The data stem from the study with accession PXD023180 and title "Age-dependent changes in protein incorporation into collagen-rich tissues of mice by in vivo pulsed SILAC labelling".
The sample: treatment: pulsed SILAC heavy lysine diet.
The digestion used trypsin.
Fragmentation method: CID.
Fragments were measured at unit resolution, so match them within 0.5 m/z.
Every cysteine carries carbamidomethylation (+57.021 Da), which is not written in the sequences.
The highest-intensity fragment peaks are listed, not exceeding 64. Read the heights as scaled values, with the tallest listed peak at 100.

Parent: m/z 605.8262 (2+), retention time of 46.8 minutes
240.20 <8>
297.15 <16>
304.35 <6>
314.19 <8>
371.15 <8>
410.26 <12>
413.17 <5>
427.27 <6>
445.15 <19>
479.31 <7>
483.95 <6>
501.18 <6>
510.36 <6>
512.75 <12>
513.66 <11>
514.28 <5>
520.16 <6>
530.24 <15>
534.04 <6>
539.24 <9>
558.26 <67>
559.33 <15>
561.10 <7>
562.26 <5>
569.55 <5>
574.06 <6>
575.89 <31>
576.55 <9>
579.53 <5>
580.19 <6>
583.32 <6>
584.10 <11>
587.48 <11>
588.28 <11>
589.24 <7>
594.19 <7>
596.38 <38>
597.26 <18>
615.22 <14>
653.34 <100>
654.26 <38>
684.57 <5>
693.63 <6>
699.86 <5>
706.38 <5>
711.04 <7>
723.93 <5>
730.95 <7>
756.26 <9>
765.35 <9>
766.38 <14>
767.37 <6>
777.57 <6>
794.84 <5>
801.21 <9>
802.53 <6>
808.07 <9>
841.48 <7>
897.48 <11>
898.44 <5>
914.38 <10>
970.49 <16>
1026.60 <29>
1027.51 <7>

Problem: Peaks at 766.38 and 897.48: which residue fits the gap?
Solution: gap=131.10; residue=methionine (M); residue mass=131.04

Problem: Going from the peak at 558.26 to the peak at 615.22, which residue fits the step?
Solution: Peak-to-peak difference 56.96; matches glycine (G), residue mass 57.02.

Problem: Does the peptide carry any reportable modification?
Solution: Yes, it has a heavy SILAC label on K12.

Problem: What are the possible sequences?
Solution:
- AIEMLGGELGSK(+6.02), almost certain

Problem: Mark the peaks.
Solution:
653.34,y7
558.26,b5
654.26,y7 isotope
596.38,y6
1026.60,y10
445.15,b4
297.15,y3
530.24,a5
559.33,b5 isotope
615.22,b6
766.38,y8
410.26,y4
897.48,y9
914.38,b9
539.24,y5
801.21,b8
314.19,b3
240.20,y2
1027.51,y10 isotope
427.27,b4-H2O
767.37,y8 isotope
898.44,y9 isotope

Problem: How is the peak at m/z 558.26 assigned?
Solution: Identity of m/z 558.26: b5 - the first 5 residues (AIEML), charge 1+.